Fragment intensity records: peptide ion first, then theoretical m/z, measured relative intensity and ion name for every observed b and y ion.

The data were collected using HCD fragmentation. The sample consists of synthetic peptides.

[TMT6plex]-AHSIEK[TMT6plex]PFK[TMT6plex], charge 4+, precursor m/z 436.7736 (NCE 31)
219.637 7 b2++
263.153 6 b3++
301.207 5 b1
310.702 6 y3++
319.695 3 b4++
369.571 4 y5+++
375.566 6 b6+++
376.276 18 y1
384.216 4 b5++
407.917 2 b7+++
436.276 100 y7+++
438.266 8 b2
489.331 13 y4++
523.344 6 y2
525.298 7 b3
553.852 19 y5++
562.845 6 b6++
610.394 5 y6++
620.397 16 y3
653.910 4 y7++
767.425 2 b5

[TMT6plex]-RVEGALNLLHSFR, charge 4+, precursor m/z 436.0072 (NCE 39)
175.119 12 y1
193.639 1 b1++
273.643 12 y4++
307.695 3 b3++
322.187 4 y2
330.185 1 y5++
336.206 3 b4++
371.724 17 b5++
409.219 26 y3
428.266 27 b6++
485.288 100 b7++
541.830 9 b8++
546.278 32 y4
598.372 1 b9++
659.362 5 y5
742.441 4 b5
855.525 4 b6
969.568 10 b7

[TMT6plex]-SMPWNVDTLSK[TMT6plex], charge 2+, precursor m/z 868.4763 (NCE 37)
317.202 100 b1
376.276 52 y1
448.243 85 b2
463.308 43 y2
545.295 5 b3
576.392 21 y3
644.859 3 y9++
677.440 57 y4
731.375 13 b4
792.466 38 y5
845.418 26 b5
891.535 21 y6
944.486 13 b6
1005.578 23 y7
1059.513 26 b7
1160.561 9 b8
1191.657 8 y8
1273.645 5 b9
1288.710 37 y9
1360.677 6 b10

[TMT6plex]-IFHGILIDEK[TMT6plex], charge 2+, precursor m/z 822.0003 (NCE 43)
343.254 100 b1
376.276 38 y1
399.247 1 b5++
490.323 56 b2
505.318 63 y2
620.345 24 y3
627.382 27 b3
684.403 41 b4
733.429 20 y4
797.487 22 b5
846.513 20 y5
910.571 12 b6
959.597 5 y6
1016.619 22 y7
1023.655 4 b7
1138.682 9 b8
1153.678 5 y8
1300.746 3 y9

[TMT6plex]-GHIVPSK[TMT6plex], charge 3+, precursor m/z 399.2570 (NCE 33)
212.629 9 b2++
269.171 12 b3++
280.684 30 y3++
287.192 4 b1
318.705 2 b4++
376.276 22 y1
424.251 100 b2
463.308 34 y2
537.335 39 b3
560.361 75 y3
636.403 8 b4
659.429 3 y4

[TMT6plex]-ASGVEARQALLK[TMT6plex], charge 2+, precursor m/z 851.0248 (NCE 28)
301.207 52 b1
376.276 100 y1
388.239 17 b2
445.261 21 b3
479.324 8 y6++
489.360 37 y2
514.843 92 y7++
544.329 26 b4
602.444 20 y3
606.849 24 b10++
663.391 33 b11++
673.372 57 b5
673.481 16 y4
700.925 16 y11++
744.409 15 b6
801.540 32 y5
900.510 25 b7
957.641 10 y6
1028.678 52 y7
1157.720 21 y8
1212.690 17 b10
1313.810 25 y10
1325.774 37 b11
1400.842 49 y11

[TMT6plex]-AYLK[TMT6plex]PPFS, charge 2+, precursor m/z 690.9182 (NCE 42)
253.118 7 y2
301.207 62 b1
350.171 34 y3
447.224 100 y4
464.271 82 b2
467.810 49 b4++
516.336 4 b5++
577.355 52 b3
638.397 3 b7++
804.482 9 y5
934.613 3 b4

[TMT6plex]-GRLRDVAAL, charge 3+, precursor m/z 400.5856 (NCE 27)
132.102 70 y1
203.139 39 y2
222.150 4 b2++
274.176 4 y3
356.743 7 b4++
373.245 7 y4
414.256 78 b5++
463.790 15 b6++
499.309 76 b7++
534.827 100 b8++
757.457 2 y7

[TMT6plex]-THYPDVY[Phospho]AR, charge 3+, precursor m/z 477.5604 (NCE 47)
175.119 52 y1
234.642 3 b2++
246.156 10 y2
331.218 100 b1
468.277 57 b2
489.186 13 y3
588.254 42 y4
703.281 30 y5
800.334 11 y6

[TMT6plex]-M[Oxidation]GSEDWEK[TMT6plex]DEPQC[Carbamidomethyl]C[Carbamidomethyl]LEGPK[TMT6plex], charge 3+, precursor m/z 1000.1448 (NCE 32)
376.276 11 y1
377.206 12 b1
473.328 36 y2
530.350 100 y3
659.328 9 y9++
659.393 24 y4
719.358 8 b8++
765.329 28 b5
772.477 23 y5
776.871 61 b9++
841.393 46 b10++
932.507 10 y6
953.948 13 b12++
959.992 21 y12++
1092.538 18 y7
1113.979 6 b14++
1117.553 30 y14++
1235.042 10 b16++
1311.615 6 y18++
1317.649 31 y9
1446.692 16 y10

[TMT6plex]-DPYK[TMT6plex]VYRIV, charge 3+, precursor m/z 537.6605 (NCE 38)
118.086 1 y1
231.170 4 y2
345.197 59 b1
387.271 2 y3
442.250 2 b2
481.789 29 b4++
503.834 2 y6++
531.323 28 b5++
550.335 4 y4
585.366 4 y7++
605.313 2 b3
612.855 13 b6++
633.892 100 y8++
649.403 3 y5